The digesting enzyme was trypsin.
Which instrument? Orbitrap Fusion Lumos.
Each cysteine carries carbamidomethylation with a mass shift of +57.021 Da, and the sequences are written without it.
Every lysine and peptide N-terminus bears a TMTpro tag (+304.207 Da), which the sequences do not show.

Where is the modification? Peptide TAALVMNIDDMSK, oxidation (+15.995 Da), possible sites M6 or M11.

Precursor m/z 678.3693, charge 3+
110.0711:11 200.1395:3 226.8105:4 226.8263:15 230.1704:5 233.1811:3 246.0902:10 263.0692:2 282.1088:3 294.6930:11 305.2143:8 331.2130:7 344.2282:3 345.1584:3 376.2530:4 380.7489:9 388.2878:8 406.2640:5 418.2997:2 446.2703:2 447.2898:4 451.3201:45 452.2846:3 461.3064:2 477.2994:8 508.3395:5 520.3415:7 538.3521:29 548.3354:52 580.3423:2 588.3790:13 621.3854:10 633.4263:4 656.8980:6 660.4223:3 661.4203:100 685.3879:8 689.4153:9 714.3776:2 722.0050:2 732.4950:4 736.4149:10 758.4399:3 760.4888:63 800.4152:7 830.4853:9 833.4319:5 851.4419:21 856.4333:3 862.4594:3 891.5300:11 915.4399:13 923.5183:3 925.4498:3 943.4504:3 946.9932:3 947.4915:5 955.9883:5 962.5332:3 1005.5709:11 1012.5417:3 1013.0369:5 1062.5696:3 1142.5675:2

M11 carries the modification: TAALVMNIDDM(+15.99)SK. b(6) at 891.5300, y(5) at 915.4399 and b(7) at 1005.5709 can be matched with the modification on M11, but not with it on M6.

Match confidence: 99%
Peak labels: 451.3201 is y(1), 538.3521 is y(2), 685.3879 is y(3), 800.4152 is y(4), 915.4399 is y(5), 1142.5675 is y(7), 406.2640 is b(1), 477.2994 is b(2), 548.3354 is b(3), 661.4203 is b(4), 760.4888 is b(5), 891.5300 is b(6), 1005.5709 is b(7), 621.3854 is y(3)-CH4SO, 736.4149 is y(4)-CH4SO, 851.4419 is y(5)-CH4SO, 520.3415 is a(3), 633.4263 is a(4), 732.4950 is a(5), 246.0902 is MN internal, 263.0692 is DM(+15.99) internal, 345.1584 is VMN internal, 305.2143 is whole tag